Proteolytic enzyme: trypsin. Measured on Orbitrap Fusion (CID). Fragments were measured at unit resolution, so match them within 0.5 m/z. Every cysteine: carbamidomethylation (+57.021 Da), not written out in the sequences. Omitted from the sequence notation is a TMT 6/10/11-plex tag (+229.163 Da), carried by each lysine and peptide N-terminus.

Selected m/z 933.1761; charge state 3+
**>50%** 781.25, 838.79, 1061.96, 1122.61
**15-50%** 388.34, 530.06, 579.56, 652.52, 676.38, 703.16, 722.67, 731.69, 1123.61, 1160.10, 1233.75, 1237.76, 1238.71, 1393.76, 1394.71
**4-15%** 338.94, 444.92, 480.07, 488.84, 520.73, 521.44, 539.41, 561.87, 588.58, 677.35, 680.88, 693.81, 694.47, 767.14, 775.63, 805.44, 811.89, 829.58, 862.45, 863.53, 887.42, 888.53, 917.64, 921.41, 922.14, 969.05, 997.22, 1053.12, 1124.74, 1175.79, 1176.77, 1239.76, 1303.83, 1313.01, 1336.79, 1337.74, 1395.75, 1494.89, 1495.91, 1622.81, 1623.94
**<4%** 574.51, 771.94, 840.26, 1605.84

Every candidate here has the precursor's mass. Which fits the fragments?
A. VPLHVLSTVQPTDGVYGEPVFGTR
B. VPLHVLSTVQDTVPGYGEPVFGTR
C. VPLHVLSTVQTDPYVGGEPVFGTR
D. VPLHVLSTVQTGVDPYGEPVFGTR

VPLHVLSTVQTGVDPYGEPVFGTR, choice D. Matches among the b and y ions: 23 for A, 22 for B, 23 for C and 31 for D.

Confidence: very strong
Fragment ions: y(4)+ = 480.07, y(7)+ = 805.44, y(8)+ = 862.45, y(10)+ = 1122.61, y(10)++ = 561.87, y(11)+ = 1237.76, y(12)+ = 1336.79, y(13)+ = 1393.76, y(14)+ = 1494.89, y(15)+ = 1622.81, y(15)++ = 811.89, b(3)+ = 539.41, b(5)+ = 775.63, b(5)++ = 388.34, b(6)++ = 444.92, b(9)+ = 1175.79, b(9)++ = 588.58, b(10)+ = 1303.83, b(10)++ = 652.52, b(11)++ = 703.16, b(12)++ = 731.69, b(13)++ = 781.25, b(14)++ = 838.79, b(17)++ = 997.22, b(20)++ = 1160.10, y(15)-NH3+ = 1605.84, b(3)-H2O+ = 521.44, b(8)-H2O++ = 530.06, b(12)-H2O++ = 722.67, b(14)-H2O++ = 829.58, b(4)++ or y(6)++ = 338.94, y(5)+ or b(9)-H2O++ = 579.56, y(6)+ or b(4)+ = 676.38, b(18)++ or y(20)++ = 1061.96, y(8)+ M+1 = 863.53, y(10)+ M+1 = 1123.61, b(9)+ M+1 = 1176.77, y(11)+ M+1 = 1238.71, y(12)+ M+1 = 1337.74, y(13)+ M+1 = 1394.71, y(14)+ M+1 = 1495.91, y(15)+ M+1 = 1623.94